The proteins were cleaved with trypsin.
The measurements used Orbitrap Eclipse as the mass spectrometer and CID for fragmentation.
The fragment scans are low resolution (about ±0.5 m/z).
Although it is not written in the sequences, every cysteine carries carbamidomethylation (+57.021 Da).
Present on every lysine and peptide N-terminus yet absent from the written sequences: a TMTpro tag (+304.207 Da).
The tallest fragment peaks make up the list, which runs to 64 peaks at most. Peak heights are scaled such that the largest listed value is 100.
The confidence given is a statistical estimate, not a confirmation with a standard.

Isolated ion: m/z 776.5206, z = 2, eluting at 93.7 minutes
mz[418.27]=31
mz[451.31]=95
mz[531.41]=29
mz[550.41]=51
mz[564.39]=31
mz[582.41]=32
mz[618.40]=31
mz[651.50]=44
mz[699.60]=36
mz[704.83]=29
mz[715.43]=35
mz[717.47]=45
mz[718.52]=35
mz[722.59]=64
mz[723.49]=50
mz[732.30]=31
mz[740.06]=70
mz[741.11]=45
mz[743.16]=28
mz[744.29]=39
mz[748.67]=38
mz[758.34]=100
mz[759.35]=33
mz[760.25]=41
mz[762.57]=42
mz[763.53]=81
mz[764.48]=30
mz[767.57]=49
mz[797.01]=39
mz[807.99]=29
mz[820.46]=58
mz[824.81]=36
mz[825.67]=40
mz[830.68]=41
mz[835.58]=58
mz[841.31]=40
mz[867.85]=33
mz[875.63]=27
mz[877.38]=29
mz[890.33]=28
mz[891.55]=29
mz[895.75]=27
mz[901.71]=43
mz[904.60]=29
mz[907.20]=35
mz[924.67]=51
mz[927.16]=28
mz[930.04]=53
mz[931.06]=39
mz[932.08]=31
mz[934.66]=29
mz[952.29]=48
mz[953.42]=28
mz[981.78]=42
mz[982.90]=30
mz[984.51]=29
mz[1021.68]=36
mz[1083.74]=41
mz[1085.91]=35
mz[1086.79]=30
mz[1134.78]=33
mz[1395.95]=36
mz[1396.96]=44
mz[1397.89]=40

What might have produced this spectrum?
LLSVLATVK - 0.99

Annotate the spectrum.
418.27 [b_1 or y_5++] | 451.31 [y_1] | 531.41 [b_2] | 550.41 [y_2] | 618.40 [b_3] | 651.50 [y_3] | 717.47 [b_4] | 722.59 [y_4] | 767.57 [prec-H2O++] | 830.68 [b_5] | 835.58 [y_5] | 901.71 [b_6] | 934.66 [y_6] | 1021.68 [y_7] | 1083.74 [b_8-H2O] | 1134.78 [y_8]

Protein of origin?
Glycosaminoglycan xylosylkinase (FAM20B, O75063), residues 379 to 387.